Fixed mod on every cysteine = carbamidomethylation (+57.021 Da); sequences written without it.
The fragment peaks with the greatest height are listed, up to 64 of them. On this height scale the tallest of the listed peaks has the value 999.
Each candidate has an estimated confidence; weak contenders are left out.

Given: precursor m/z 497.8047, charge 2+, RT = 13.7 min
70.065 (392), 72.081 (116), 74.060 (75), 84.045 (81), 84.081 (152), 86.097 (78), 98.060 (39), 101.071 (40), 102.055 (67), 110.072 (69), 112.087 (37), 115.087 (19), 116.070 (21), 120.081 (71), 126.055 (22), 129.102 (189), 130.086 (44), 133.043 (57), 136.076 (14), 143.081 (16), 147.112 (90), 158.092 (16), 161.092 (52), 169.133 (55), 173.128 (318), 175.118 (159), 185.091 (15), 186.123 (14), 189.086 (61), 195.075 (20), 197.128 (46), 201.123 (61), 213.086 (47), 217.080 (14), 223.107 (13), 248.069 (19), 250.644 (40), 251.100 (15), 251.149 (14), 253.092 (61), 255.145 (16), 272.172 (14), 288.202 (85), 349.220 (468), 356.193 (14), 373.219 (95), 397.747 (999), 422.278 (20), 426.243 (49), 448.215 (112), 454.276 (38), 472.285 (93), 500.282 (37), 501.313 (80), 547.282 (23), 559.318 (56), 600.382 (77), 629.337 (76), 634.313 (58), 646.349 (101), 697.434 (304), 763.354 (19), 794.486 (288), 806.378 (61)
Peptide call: TVPPVKPTR
P(correct): 98%
Not ruled out: none
Monoisotopic mass: 993.5971 Da | Error: -2.3 ppm | Matched intensity: 64% | Cleavages seen: 6 of 8 | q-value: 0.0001 | Measured neutral mass: 993.595 Da | Order not fixed by the main ion series: T1-V2, P7-T8
Explained peaks:
70.065: imm(P)
72.081: imm(V)
74.060: a1
84.081: imm(K-NH3)
112.087: imm(R-NH3)
158.092: y1-NH3
169.133: internal-VP-CO
173.128: a2
175.118: y1
197.128: internal-VP
201.123: b2
349.220: y6 2+
356.193: y3-NH3
373.219: y3
397.747: y7 2+
422.278: internal-PPVK
501.313: y4
600.382: y5
697.434: y6
794.486: y7
Probable second peptide in the scan: ETESVGSER, 2+, precursor 497.23. Ions: y4 448.215, y5 547.282, y6 634.313, y7 763.354

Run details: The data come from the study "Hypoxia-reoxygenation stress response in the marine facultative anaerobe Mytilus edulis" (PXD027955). Sample from Mytilus edulis. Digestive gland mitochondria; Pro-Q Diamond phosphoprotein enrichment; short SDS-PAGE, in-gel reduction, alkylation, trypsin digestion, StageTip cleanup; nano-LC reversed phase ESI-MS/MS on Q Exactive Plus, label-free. The sample: material: digestive gland mitochondria; extract: phosphoprotein enrichment; treatment: hypoxia-reoxygenation (10 min anoxia, 15 min reoxygenation). Enzymatic digestion was performed using trypsin.